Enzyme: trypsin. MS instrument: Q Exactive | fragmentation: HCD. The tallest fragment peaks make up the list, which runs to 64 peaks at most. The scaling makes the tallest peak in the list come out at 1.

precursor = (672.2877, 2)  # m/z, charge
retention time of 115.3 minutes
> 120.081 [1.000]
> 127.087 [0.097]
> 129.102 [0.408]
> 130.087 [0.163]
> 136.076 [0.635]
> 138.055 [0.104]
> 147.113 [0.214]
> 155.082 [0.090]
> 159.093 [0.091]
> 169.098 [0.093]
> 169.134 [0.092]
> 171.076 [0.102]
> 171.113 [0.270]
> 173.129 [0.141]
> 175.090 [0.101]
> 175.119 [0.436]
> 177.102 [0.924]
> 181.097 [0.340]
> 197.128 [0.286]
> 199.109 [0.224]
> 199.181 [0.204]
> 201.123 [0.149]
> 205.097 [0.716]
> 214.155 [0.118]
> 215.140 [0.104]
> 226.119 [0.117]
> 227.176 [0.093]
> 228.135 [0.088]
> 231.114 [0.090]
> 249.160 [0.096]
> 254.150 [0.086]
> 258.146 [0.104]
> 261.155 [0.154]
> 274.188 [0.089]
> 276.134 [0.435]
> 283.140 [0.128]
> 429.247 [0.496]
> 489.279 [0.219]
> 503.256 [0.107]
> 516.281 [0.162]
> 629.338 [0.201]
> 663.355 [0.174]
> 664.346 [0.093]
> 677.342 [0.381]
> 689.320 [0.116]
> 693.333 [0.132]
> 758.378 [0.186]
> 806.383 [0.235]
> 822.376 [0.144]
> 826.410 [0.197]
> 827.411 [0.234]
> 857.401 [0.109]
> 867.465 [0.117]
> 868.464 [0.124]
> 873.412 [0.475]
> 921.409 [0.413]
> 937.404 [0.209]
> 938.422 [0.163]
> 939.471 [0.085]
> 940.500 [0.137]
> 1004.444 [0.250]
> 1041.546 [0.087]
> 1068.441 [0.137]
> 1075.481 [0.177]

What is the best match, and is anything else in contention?
GFAM(+15.99)DEGMSQVR (0.85); or GFAMDEGM(+15.99)SQVR (0.10)

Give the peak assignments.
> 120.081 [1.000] imm. F
> 127.087 [0.097] n/a
> 129.102 [0.408] n/a
> 130.087 [0.163] n/a
> 136.076 [0.635] n/a
> 138.055 [0.104] n/a
> 147.113 [0.214] n/a
> 155.082 [0.090] n/a
> 159.093 [0.091] n/a
> 169.098 [0.093] n/a
> 169.134 [0.092] n/a
> 171.076 [0.102] n/a
> 171.113 [0.270] n/a
> 173.129 [0.141] n/a
> 175.090 [0.101] n/a
> 175.119 [0.436] y1
> 177.102 [0.924] a2
> 181.097 [0.340] n/a
> 197.128 [0.286] n/a
> 199.109 [0.224] n/a
> 199.181 [0.204] n/a
> 201.123 [0.149] n/a
> 205.097 [0.716] b2
> 214.155 [0.118] n/a
> 215.140 [0.104] n/a
> 226.119 [0.117] n/a
> 227.176 [0.093] n/a
> 228.135 [0.088] n/a
> 231.114 [0.090] n/a
> 249.160 [0.096] n/a
> 254.150 [0.086] n/a
> 258.146 [0.104] n/a
> 261.155 [0.154] n/a
> 274.188 [0.089] y2
> 276.134 [0.435] b3
> 283.140 [0.128] n/a
> 429.247 [0.496] n/a
> 489.279 [0.219] y4
> 503.256 [0.107] n/a
> 516.281 [0.162] n/a
> 629.338 [0.201] n/a
> 663.355 [0.174] n/a
> 664.346 [0.093] n/a
> 677.342 [0.381] y6
> 689.320 [0.116] n/a
> 693.333 [0.132] n/a
> 758.378 [0.186] n/a
> 806.383 [0.235] y7
> 822.376 [0.144] n/a
> 826.410 [0.197] n/a
> 827.411 [0.234] n/a
> 857.401 [0.109] n/a
> 867.465 [0.117] n/a
> 868.464 [0.124] n/a
> 873.412 [0.475] n/a
> 921.409 [0.413] y8
> 937.404 [0.209] n/a
> 938.422 [0.163] n/a
> 939.471 [0.085] n/a
> 940.500 [0.137] n/a
> 1004.444 [0.250] y9-CH4SO
> 1041.546 [0.087] n/a
> 1068.441 [0.137] y9
> 1075.481 [0.177] y10-CH4SO